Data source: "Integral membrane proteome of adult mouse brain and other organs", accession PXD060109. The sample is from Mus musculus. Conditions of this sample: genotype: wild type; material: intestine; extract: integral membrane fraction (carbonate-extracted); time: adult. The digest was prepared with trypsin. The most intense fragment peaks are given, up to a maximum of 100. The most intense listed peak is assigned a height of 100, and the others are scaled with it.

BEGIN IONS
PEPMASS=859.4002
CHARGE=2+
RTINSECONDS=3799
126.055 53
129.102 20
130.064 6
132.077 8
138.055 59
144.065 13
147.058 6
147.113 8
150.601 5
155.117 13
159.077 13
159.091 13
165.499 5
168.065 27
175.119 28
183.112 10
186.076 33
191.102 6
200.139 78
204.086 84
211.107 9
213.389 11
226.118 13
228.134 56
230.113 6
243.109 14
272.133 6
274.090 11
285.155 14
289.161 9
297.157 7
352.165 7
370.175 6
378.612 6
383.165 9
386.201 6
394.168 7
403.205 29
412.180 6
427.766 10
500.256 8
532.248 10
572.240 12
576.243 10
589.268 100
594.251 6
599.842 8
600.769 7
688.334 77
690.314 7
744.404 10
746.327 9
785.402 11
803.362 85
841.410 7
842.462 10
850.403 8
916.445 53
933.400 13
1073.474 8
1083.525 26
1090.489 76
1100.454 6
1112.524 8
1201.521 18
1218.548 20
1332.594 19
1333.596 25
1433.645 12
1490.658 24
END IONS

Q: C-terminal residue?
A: Arginine, written R.

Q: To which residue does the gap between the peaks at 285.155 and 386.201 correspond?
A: Gap: 101.046 | Match: threonine (T) | Residue mass: 101.048

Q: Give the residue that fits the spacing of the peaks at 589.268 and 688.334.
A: The peaks are 99.066 apart, matching valine (V) with residue mass 99.068.

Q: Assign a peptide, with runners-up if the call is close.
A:
* NLGTNQC(pam)LDVGENNR, fairly confident

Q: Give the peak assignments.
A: 175.119: y1, 289.161: y2, 403.205: y3, 532.248: y4, 589.268: y5, 688.334: y6, 803.362: y7, 916.445: y8, 1090.489: y9, 1218.548: y10, 1332.594: y11, 1433.645: y12, 1490.658: y13, 228.134: b2, 285.155: b3, 386.201: b4, 272.133: y2-NH3, 572.240: y5-NH3, 1073.474: y9-NH3, 1201.521: y10-NH3, 600.769: y10-H2O^2, 211.107: b2-NH3, 200.139: a2, 850.403: parent-H2O^2, 159.077: internal GT, 243.109: internal NQ, 1333.596: y11 iso1